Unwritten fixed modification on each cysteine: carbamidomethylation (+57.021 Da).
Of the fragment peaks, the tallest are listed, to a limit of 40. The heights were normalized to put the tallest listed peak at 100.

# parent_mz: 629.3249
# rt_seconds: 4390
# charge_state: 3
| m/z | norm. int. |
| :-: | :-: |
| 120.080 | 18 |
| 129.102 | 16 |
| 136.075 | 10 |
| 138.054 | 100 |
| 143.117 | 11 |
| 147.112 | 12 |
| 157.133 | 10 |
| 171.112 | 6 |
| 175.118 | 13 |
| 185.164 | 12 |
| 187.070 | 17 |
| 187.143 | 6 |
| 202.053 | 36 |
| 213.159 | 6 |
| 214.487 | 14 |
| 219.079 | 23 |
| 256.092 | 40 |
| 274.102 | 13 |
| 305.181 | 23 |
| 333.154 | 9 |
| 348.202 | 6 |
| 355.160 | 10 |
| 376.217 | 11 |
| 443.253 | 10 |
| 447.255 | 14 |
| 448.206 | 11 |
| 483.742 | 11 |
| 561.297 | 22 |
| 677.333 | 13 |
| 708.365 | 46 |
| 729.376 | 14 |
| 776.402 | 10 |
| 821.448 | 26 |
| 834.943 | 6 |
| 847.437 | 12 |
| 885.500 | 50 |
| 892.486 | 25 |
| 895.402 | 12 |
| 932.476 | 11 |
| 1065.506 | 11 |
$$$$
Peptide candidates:
- AM[+15.9949]PLHQSNVAIFNAATGK | about even, 50%
- AM[+15.9949]PIHQSNVAIFNAATGK | about even, 50%
Precursor neutral mass: 1884.953 Da
Fragment ions (best match): imm. F at 120.080; y1-18 at 129.102; y1 at 147.112; b2 at 219.079; y3 at 305.181; FNA internal at 333.154; PLH internal at 348.202; y4 at 376.217; y5 at 447.255; b8^2+ at 448.206; y6 at 561.297; PLHQSN internal at 677.333; y7 at 708.365; y14^2+ at 729.376; y8 at 821.448; y9 at 892.486; b8 at 895.402; b10 at 1065.506

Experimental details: Digestion enzyme: trypsin. What were the spectra measured on? Q Exactive HF.